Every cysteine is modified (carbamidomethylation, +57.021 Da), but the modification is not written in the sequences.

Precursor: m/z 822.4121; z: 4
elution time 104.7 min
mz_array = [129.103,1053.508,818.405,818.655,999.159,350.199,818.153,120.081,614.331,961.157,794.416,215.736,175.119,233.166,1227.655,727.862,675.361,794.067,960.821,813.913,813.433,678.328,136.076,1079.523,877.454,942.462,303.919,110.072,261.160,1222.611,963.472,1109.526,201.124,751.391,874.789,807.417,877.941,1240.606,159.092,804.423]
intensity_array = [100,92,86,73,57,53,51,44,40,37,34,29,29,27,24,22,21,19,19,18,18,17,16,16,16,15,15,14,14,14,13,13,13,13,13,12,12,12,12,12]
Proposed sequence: KYDEELEERLVEWIVVQCGPDVGRPDR (fairly confident, 90%)
Modified residues: only the fixed ones
Precursor error: +3.2 ppm
Share of listed intensity explained: 50%
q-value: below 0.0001
Taxon: Mus musculus
Fragment assignments:
  175.119 y1 +R
  350.199 y6^2
  678.328 y12^2
  727.862 y13^2 +V
  874.789 y22^3
  960.821 y24^3 +EE
  999.159 y25^3 +D
  1053.508 y26^3 +Y
  818.153 parent-17^4
  136.076 immonium Y
  159.092 immonium W
  818.405 parent-17^4 M+1
  818.655 parent-17^4 M+2
  961.157 y24^3 M+1

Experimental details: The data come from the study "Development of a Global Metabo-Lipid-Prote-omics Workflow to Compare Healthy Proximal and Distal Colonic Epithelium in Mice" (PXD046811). The material is from Mus musculus. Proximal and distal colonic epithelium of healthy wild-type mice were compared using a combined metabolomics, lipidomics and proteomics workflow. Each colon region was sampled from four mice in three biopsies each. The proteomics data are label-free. The sample: genotype: wild type; health: healthy. Proteins were digested with trypsin. Instrument = Q Exactive HF-X; fragmentation = HCD.